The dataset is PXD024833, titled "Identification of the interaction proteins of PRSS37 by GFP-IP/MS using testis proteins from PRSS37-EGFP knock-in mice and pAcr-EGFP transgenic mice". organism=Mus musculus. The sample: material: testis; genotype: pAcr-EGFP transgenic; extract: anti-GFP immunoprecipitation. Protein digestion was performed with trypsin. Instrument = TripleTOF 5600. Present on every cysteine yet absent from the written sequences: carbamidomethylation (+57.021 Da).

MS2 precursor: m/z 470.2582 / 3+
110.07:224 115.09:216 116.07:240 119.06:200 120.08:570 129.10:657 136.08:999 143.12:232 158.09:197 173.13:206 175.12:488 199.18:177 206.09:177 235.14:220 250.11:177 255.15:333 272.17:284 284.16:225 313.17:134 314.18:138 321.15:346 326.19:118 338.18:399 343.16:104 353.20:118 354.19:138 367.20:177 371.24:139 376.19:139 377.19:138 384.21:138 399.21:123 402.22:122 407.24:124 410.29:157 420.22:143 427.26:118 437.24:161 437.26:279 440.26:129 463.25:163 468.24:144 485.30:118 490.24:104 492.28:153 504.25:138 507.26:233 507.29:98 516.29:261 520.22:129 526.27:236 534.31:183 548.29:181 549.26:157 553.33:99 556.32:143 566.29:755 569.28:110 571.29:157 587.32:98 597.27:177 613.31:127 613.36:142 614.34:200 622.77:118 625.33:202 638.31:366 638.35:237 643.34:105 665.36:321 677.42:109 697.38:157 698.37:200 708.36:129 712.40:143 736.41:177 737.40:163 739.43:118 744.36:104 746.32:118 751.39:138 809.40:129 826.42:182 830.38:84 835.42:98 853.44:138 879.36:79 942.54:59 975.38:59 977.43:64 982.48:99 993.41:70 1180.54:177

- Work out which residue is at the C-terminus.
  Arginine, R.

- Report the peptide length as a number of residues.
  A total of 12 residues.

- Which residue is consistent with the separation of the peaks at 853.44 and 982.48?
  The peaks are 129.04 apart, matching glutamate (E) with residue mass 129.04.

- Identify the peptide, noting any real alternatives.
  ANKLESTVEVYR
How sure: fairly confident
Close rivals: -

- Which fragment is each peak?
  136.08 = imm(Y) | 566.29 = y4 | 175.12 = y1 | 338.18 = y2 | 321.15 = y2-NH3 | 665.36 = y5 | 437.26 = y3 | 625.33 = b6-H2O | 158.09 = a2 | 826.42 = b8-NH3 | 548.29 = y9^2 | 549.26 = y4-NH3 | 420.22 = y3-NH3 | 556.32 = b5 | 314.18 = b3 | 853.44 = y7 | 313.17 = b6-H2O^2 | 427.26 = b4 | 643.34 = b6 | 982.48 = y8 | 835.42 = y7-H2O